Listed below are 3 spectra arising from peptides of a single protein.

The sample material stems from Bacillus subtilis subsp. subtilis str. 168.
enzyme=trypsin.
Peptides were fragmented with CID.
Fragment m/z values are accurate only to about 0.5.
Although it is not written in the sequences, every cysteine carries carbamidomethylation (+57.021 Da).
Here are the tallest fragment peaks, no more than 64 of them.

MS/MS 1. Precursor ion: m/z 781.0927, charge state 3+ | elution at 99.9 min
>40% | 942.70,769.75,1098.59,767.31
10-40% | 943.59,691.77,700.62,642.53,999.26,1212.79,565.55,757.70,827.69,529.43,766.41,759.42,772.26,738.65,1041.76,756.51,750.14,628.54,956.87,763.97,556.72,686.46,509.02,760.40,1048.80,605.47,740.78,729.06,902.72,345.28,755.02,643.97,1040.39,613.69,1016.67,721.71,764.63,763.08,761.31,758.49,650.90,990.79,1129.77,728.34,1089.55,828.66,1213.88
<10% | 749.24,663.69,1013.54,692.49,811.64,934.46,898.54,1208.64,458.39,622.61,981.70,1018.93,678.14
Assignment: QRIDNFQNLNGVDAQVALVVK
Probability: 99%
Explained peaks: 345.28 -> y3; 458.39 -> y4; 509.02 -> b8++; 529.43 -> y5; 565.55 -> b9++; 622.61 -> b10++; 628.54 -> y6; 650.90 -> b11++; 663.69 -> y13++; 700.62 -> b12++; 756.51 -> y7 or b6-H2O; 827.69 -> y8; 828.66 -> y8 13C; 942.70 -> y9 or b17++; 999.26 -> b18++; 1016.67 -> b8; 1041.76 -> y10; 1048.80 -> b19++; 1212.79 -> y12; 1213.88 -> y12 13C

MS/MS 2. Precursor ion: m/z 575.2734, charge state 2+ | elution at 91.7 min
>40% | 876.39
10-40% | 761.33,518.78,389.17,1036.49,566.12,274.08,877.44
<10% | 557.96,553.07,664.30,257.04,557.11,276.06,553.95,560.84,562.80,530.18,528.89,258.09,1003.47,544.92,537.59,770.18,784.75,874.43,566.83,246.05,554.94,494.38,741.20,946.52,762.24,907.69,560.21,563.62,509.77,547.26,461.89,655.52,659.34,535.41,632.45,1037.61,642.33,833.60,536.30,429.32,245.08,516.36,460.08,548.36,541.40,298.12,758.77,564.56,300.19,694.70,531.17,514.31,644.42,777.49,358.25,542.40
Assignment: LCDWWLEK
Probability: 99%
Explained peaks: 246.05 -> a2; 274.08 -> b2; 276.06 -> y2; 389.17 -> y3 or b3; 518.78 -> y7++; 547.26 -> a4; 566.12 -> parent-H2O++; 761.33 -> y5 or b5; 874.43 -> b6; 876.39 -> y6; 877.44 -> y6 13C; 1003.47 -> b7; 1036.49 -> y7; 1037.61 -> y7 13C

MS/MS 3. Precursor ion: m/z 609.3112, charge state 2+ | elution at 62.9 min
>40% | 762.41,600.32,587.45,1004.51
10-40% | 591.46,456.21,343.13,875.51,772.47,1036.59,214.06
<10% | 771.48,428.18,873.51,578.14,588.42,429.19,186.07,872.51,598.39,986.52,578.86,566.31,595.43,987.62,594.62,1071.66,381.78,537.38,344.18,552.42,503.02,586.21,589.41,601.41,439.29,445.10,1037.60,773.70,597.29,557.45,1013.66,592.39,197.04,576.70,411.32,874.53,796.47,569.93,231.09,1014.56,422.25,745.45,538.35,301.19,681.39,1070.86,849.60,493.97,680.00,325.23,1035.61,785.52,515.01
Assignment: NVEIPQDFQK
Probability: 99%
Explained peaks: 186.07 -> a2; 214.06 -> b2; 343.13 -> b3; 381.78 -> y6++; 422.25 -> y3; 428.18 -> a4; 439.29 -> b4-NH3; 456.21 -> b4; 537.38 -> y4; 552.42 -> y9++; 600.32 -> parent-H2O++; 681.39 -> b6; 762.41 -> y6; 875.51 -> y7; 986.52 -> y8-H2O; 1004.51 -> y8

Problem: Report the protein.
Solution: SPbeta prophage-derived pesticidal crystal protein-like YokG (yokG, O32000).

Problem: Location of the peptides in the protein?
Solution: NVEIPQDFQK (60-69), LCDWWLEK (80-87), QRIDNFQNLNGVDAQVALVVK (254-274).

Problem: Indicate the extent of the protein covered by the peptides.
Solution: In residues: 39 of 357, or 11%.